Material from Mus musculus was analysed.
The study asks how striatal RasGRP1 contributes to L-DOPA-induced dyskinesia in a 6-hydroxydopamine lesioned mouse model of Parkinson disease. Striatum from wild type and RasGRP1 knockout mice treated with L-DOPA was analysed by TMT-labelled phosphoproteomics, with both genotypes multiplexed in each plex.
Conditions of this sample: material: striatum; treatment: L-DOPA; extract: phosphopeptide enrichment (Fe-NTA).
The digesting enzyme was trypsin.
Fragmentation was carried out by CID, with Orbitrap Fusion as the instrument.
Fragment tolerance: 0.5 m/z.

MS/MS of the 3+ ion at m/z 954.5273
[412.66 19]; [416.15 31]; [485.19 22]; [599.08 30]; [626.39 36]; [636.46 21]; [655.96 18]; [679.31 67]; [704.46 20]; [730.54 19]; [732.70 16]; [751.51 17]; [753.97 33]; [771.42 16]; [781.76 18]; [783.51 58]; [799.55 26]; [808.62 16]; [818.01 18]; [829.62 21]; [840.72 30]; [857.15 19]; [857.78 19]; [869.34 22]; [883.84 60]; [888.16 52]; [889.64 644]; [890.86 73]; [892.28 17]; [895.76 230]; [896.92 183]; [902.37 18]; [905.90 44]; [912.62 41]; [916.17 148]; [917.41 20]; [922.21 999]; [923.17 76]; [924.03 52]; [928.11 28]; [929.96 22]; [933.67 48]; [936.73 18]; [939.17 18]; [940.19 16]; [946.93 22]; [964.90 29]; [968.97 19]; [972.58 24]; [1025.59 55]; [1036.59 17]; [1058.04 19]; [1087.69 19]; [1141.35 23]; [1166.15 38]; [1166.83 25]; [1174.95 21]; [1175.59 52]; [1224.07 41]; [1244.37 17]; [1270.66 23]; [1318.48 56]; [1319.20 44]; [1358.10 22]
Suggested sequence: (+229.16)-ADS(+79.97)RES(+79.97)LK(+229.16)PATK(+229.16)PVASK(+229.16) (prob. 0.75); else (+229.16)-ADS(+79.97)RESLK(+229.16)PAT(+79.97)K(+229.16)PVASK(+229.16) (prob. 0.05)
Protein match: Microtubule-associated protein 1B (Map1b, P14873)
Location: 539-555
Organism: Mus musculus
Precursor neutral mass: 2860.560 Da
Fragment assignments for the leading candidate: b2 (416.15); b3-H3PO4 (485.19); b8-H3PO4++ (704.46); b11++ (888.16); precursor-H3PO4+++ (922.21); y15-H3PO4++ (1174.95)